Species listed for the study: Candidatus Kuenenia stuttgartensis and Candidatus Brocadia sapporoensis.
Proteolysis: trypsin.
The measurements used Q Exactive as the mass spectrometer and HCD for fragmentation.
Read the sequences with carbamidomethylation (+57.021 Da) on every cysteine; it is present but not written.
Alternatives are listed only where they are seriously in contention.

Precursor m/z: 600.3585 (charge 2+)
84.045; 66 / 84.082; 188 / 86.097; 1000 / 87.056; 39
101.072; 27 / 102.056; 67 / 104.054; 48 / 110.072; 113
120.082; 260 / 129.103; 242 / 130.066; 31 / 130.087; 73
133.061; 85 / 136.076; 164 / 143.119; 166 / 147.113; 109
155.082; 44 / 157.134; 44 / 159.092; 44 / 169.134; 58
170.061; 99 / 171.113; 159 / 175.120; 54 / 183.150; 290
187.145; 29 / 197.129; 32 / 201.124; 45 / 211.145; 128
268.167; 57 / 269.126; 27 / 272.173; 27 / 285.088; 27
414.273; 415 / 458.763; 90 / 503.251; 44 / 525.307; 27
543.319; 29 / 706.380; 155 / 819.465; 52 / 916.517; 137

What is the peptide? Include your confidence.
GIIPIYEPGLK
Match probability: 99%

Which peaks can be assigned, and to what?
immonium L/I = 86.10, y4 = 414.27, internal IP-CO = 183.15, y1-H2O = 129.10, immonium K-NH3 = 84.08, a2 = 143.12, immonium Y = 136.08, b2 = 171.11, y6 = 706.38, y8 = 916.52, internal IP = 211.15, y1 = 147.11, y8^2 = 458.76, y1-NH3 = 130.09, immonium E = 102.06, immonium E-H2O = 84.05, internal PGL = 268.17, y7 = 819.47, internal PIYE = 503.25, internal PG = 155.08, y5 = 543.32, y5-H2O = 525.31

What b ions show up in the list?
b2.

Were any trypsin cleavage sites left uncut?
Count: 0.